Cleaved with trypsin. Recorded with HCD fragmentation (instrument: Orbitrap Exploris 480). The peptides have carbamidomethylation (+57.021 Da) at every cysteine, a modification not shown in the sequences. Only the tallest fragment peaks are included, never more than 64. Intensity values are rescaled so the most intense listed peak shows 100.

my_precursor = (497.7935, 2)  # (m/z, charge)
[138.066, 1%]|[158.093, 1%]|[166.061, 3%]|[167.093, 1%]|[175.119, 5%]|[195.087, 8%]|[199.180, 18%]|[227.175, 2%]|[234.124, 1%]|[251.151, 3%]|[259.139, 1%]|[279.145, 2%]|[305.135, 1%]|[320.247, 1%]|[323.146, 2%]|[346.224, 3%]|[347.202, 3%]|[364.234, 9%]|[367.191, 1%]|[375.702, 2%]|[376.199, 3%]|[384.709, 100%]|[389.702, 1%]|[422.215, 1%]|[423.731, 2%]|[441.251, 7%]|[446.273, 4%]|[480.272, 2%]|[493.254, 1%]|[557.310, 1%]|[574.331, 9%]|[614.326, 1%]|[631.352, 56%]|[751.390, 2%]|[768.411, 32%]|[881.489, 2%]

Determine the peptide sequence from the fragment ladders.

Neutral precursor mass: 993.572 Da, from m/z 497.7935 at charge 2+.

y ions read from the C-terminal end; the starting point is water plus a proton (19.018):
y1 175.119: +156.101 = R
y3 347.202: +172.083 = maybe A + T; order not shown
y4 446.273: +99.071 = V
y5 574.331: +128.058 = Q
y6 631.352: +57.021 = G
y7 768.411: +137.059 = H
y8 881.489: +113.078 = L/I
Delta mass, final y ion to intact peptide (MH+): 113.09 = L/I

b ions read from the N-terminal end; the starting point is a proton (1.007):
b2 227.175: +226.168 = a mass that would fit L/I + L/I
b3 364.234: +137.059 = H

What the steps support is LLHGQV[172.083 Da]R; they leave the rest open. Mass does not tell L from I, so L stands for either.

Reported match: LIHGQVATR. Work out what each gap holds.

AT weighs 172.085, for the gap of 172.083.
Calculated mass 993.572 Da; observed 993.572 Da.

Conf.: very high
Fragment assignments: 175.119 is y1, 347.202 is y3, 446.273 is y4, 574.331 is y5, 631.352 is y6, 768.411 is y7, 384.709 is y7 2+, 881.489 is y8, 441.251 is y8 2+, 227.175 is b2, 364.234 is b3, 158.093 is y1-NH3, 259.139 is y2-NH3, 557.310 is y5-NH3, 614.326 is y6-NH3, 751.390 is y7-NH3, 375.702 is y7-H2O 2+, 376.199 is y7-NH3 2+, 346.224 is b3-H2O, 199.180 is a2, 167.093 is internal HG-CO, 195.087 is internal HG, 251.151 is internal IH, 323.146 is internal HGQ, 422.215 is internal HGQV